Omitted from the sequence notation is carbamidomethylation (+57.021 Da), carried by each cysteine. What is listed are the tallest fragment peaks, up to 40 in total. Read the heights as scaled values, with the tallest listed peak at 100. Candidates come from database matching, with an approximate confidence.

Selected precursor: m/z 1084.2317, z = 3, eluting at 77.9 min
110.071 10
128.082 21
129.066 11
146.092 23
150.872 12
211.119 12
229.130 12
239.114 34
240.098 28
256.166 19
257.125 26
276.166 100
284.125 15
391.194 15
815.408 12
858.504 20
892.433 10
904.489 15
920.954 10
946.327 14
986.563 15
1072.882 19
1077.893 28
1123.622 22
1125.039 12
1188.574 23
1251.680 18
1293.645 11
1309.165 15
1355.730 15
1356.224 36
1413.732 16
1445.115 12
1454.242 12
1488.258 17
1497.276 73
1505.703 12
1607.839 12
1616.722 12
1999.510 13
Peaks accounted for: 110.071 [imm H], 229.130 [a2], 239.114 [b2-H2O], 240.098 [b2-NH3], 257.125 [b2], 276.166 [y2], 284.125 [internal-PAD], 391.194 [y3], 858.504 [y7], 892.433 [b9-NH3], 986.563 [y8], 1077.893 [prec-H2O 3+], 1123.622 [y9], 1251.680 [y10], 1355.730 [y24 2+], 1356.224 [y24 2+ isotope], 1497.276 [y27 2+], 1607.839 [y13]
Top candidate: QQPADAAARPGVHETLNEIQHQLQLLDTR isolated at M+1 (probable, 90%)
Modified residues: none
Molecular formula: C138H225N45O46
Theoretical neutral mass: 3248.6650 Da
Bond coverage: 9 of 28
Organism: Homo sapiens

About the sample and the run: Sample origin: Homo sapiens. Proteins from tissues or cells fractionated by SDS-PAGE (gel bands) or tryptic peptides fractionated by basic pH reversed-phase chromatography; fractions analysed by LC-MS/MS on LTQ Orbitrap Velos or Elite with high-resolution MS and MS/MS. Recorded for this sample: clinical group: histologically normal; time: adult; material: testis; extract: SDS-PAGE gel protein fractionation; method: gel fractionation, LTQ Orbitrap Elite; fraction: 03. The proteins had been digested by trypsin. Fragmented using HCD.